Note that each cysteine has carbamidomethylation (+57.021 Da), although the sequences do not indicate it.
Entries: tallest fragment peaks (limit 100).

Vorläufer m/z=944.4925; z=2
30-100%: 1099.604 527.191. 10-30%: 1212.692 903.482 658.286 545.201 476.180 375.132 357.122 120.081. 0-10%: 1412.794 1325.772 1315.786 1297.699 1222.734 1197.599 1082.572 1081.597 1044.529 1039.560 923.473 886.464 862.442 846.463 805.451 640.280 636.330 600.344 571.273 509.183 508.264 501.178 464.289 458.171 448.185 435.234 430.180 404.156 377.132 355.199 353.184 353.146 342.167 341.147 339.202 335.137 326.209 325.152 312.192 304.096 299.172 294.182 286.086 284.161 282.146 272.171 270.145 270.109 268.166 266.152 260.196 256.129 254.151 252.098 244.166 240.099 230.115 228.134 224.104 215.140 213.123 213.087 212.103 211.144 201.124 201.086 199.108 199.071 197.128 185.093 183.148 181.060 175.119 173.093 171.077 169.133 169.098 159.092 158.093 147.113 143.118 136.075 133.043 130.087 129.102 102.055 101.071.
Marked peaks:
y1 175.12
y3 508.26
y4 636.33
y6 846.46
y7 903.48
y9 1099.60
y10 1212.69
y11 1325.77
y12 1412.79
b2 304.10
b3 375.13
b4 476.18
y1-17 158.09
y7-17 886.46
y9-17 1082.57
b2-18 286.09
b3-18 357.12
b4-18 458.17
b5-18 545.20
b6-18 658.29
a4 448.19
int(PV-28) 169.13
int(TA) 173.09
int(IP-28) 183.15
int(PV) 197.13
int(SL) 201.12
int(IP) 211.14
int(PVG) 254.15
int(GPI) 268.17
int(PIQ) 339.20
int(PVGPI) 464.29
imm Q 101.07
imm F 120.08
imm C(cam) 133.04
imm W 159.09
Best match: [+42.0106]-CTATSLIPVGPIQWFR
Conf.: 99%
Mods: acetylation on the N-terminus | Formula: C87H134N22O23S | Theoretical neutral mass: 1886.9713 Da | Protein's organism: Homo sapiens | Residues the ladder does not order: C1-T2, P8-V9, P11-I12, W14-F15

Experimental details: Species sampled: Homo sapiens. Brain homogenized in SDS buffer, ultracentrifuged; pellet solubilized in formic acid; reduced, alkylated, trypsin digested; ERLIC (amine column) fractionation into ~26 fractions; nano C18 LC on Q Exactive, data-dependent HCD top10. Experimental condition: run type: fraction series; material: post-mortem brain tissue; clinical group: dementia; fraction: ERLIC fraction 04. Proteolysis was carried out with trypsin. Fragmentation technique: HCD.